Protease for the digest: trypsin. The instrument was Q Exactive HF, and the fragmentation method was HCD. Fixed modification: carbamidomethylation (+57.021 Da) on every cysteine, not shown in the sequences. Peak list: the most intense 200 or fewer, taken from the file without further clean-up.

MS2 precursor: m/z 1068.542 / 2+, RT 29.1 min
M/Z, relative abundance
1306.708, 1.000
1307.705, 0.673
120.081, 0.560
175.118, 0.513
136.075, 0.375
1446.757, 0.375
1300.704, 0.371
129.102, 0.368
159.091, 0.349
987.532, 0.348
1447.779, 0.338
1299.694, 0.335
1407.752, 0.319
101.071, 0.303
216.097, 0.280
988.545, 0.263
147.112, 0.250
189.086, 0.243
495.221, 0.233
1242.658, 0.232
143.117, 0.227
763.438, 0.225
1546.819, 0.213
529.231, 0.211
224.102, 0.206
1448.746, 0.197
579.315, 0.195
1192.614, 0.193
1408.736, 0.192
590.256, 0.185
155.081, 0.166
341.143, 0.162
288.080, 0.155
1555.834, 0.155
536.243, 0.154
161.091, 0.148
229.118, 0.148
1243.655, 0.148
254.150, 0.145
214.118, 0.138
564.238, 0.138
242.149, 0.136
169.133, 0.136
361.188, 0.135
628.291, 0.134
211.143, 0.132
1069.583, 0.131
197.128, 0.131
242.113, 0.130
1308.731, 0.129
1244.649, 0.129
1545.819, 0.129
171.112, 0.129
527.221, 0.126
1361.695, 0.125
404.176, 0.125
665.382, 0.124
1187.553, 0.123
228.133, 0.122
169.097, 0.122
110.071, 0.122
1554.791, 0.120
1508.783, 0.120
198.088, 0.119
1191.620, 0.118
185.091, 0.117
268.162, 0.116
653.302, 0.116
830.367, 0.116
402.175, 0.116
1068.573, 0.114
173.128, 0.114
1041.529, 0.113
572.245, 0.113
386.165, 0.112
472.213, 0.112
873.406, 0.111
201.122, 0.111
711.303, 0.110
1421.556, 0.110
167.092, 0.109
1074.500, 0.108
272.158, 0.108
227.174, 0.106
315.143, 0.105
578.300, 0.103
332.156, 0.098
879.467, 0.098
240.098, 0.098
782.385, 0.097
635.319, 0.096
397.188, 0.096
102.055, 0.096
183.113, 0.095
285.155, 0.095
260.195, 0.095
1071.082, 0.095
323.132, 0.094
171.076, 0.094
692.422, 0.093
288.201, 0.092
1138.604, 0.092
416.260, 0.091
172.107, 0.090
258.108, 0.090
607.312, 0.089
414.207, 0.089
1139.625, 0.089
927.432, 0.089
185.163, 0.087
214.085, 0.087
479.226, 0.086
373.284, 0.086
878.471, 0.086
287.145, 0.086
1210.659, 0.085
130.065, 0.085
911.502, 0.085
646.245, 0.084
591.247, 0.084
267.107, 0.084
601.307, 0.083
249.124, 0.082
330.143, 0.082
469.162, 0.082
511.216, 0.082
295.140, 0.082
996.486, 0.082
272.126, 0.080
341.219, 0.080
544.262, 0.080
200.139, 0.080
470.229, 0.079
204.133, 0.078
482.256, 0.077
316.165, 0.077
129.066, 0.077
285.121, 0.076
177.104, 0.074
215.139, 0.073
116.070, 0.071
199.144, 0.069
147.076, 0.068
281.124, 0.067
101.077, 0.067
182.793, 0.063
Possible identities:
1. [Gln->pyro-Glu]-QATGPGSFTPAFLDALYQLR | confident, 99%
PTMs: cyclisation to pyroglutamate on the N-terminus
Molecular formula: C99H146N24O29
Theoretical neutral mass: 2135.0688 Da
Intensity explained: 29%
Bond coverage: 14 of 19
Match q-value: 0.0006
Identified fragments: 1306.708 = y11, 1307.705 = y11 isotope, 120.081 = F immonium, 175.118 = y1, 136.075 = Y immonium, 1407.752 = y12, 101.071 = Q immonium, 495.221 = b6, 763.438 = y6, 224.102 = int(PGS-H2O), 579.315 = y4, 1192.614 = y10-NH3, 155.081 = a2, 341.143 = b4, 564.238 = b7-H2O, 242.113 = int(PGS), 1554.791 = y13, 830.367 = b9, 711.303 = b8-H2O, 323.132 = b4-H2O, 692.422 = y5, 288.201 = y2, 1138.604 = y9, 416.260 = y3, 927.432 = b10, 878.471 = y7, 316.165 = int(PAF)